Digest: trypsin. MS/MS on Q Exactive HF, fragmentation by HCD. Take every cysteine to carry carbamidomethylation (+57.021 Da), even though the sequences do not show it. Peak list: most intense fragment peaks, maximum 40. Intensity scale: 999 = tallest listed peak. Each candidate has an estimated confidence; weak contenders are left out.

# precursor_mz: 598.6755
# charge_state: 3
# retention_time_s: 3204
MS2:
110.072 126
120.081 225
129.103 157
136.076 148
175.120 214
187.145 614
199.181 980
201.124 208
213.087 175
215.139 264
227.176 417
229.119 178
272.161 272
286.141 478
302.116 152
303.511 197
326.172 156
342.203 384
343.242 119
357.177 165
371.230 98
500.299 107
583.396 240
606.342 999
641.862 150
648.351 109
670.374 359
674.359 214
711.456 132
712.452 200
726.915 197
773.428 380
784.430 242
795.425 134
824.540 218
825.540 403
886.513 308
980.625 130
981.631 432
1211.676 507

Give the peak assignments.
[(175.120, "y1+ +R"), (674.359, "y5+"), (773.428, "y6+ +V"), (886.513, "y7+ +I"), (500.299, "y8++ +I"), (1211.676, "y10+ +PD"), (606.342, "y10++"), (641.862, "y11++ +A"), (670.374, "y12++ +G"), (726.915, "y13++ +L"), (784.430, "y14++ +D"), (227.176, "b2+ +LL"), (342.203, "b3+ +D"), (795.425, "b8+"), (199.181, "a2+"), (201.124, "int(LD-CO)"), (213.087, "int(PD)"), (229.119, "int(LD)"), (286.141, "int(DLG)"), (326.172, "int(PDI)"), (357.177, "int(DLGA)")]

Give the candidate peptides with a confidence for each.
1) LLDLGAPDIIVQNEKR - very high

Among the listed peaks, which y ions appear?
y1, y5, y6, y7, y8, y10, y11, y12, y13 and y14.

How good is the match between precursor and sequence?
The m/z should be 598.6755 in theory, so the error is 0.0 ppm.

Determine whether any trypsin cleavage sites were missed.
1; cleavage was missed after K15.